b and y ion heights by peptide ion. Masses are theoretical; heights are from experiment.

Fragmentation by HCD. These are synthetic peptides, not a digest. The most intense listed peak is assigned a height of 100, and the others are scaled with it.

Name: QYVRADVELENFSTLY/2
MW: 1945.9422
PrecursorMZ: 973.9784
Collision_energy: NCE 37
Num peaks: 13
182.081 7 y1
292.129 8 b2
295.165 25 y2
391.198 5 b3
481.241 29 b8^2
602.304 7 b10^2
732.859 9 b12^2
733.363 56 b6
832.431 20 b7
961.474 100 b8
1074.558 44 b9
1203.600 52 b10
1317.643 36 b11

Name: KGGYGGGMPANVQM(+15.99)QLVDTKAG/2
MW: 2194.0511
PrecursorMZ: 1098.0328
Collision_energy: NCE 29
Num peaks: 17
275.171 28 y3
376.219 59 y4
406.208 13 b4
491.246 41 y5
577.273 11 b7
590.314 22 y6
708.313 100 b8
746.837 15 b15^2
803.379 12 b16^2
852.913 12 b17^2
876.403 24 b10
978.492 13 y9
990.446 15 b11
1060.517 40 b21^2
1089.515 93 b12
1217.573 32 b13
1487.752 15 y14

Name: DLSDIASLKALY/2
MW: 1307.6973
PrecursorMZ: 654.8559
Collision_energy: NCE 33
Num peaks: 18
182.081 67 y1
229.118 100 b2
295.165 16 y2
316.150 41 b3
431.177 81 b4
494.297 37 y4
544.261 19 b5
607.381 15 y5
615.298 9 b6
694.413 37 y6
702.330 6 b7
765.451 57 y7
815.415 7 b8
878.535 11 y8
993.562 12 y9
1014.547 58 b10
1080.594 20 y10
1127.631 13 b11

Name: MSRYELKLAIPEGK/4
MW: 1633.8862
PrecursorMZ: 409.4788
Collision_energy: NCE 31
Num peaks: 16
147.113 59 y1
204.134 53 y2
215.618 57 y4^2
219.080 4 b2
272.160 3 y5^2
333.177 24 y3
430.230 100 y4
454.737 4 b7^2
501.956 8 y13^3
511.279 18 b8^2
546.797 41 b9^2
614.351 13 y6
667.287 14 b5
727.435 5 y7
780.371 18 b6
908.466 8 b7

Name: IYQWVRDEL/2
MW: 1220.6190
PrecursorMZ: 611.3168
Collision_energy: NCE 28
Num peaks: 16
132.102 6 y1
277.155 27 b2
376.171 1 y3
405.213 19 b3
473.243 7 y7^2
532.273 22 y4
545.769 2 b8^2
554.775 5 y8^2
591.293 3 b4
631.341 30 y5
817.420 91 y6
846.462 3 b6
945.479 100 y7
961.489 2 b7
1090.532 8 b8
1108.542 34 y8